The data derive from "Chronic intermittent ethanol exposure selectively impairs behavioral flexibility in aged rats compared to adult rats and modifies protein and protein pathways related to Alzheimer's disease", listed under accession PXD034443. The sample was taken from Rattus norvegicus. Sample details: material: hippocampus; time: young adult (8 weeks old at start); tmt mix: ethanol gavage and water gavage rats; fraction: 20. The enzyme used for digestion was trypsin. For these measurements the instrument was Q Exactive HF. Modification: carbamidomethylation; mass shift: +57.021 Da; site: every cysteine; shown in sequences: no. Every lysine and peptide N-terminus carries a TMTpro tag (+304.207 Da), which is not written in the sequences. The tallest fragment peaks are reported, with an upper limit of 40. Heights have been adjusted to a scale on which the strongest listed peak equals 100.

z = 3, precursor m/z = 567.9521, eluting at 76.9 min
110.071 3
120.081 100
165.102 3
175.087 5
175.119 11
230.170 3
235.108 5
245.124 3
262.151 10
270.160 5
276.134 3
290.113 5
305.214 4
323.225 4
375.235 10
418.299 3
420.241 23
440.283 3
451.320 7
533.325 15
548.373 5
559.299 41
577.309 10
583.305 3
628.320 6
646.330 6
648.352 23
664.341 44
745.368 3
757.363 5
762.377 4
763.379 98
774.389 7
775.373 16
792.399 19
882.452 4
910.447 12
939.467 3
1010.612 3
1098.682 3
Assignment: DLDDFQSW[Oxidation]LSR
Confidence in the match: good, 90%
Competing matches: none
Modifications: oxidation on W8
Elemental formula: C69[13C]7H113N17[15N]2O25
Matched intensity: 87%
Cleavages seen: 10 of 10
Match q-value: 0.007
Measured neutral mass: 1700.834 Da
Annotated peaks: 120.081 = imm(F); 763.379 = b4; 664.341 = y5; 559.299 = y4-H2O; 648.352 = b3; 420.241 = b1; 792.399 = y6; 775.373 = y6-NH3; 533.325 = b2; 910.447 = b5; 175.119 = y1; 262.151 = y2; 375.235 = y3; 577.309 = y4; 774.389 = y6-H2O; 646.330 = y5-H2O; 290.113 = int(SW[Oxidation]); 882.452 = a5; 305.214 = intact tag; 745.368 = b4-H2O; 939.467 = y7; 245.124 = y2-NH3; 276.134 = int(FQ)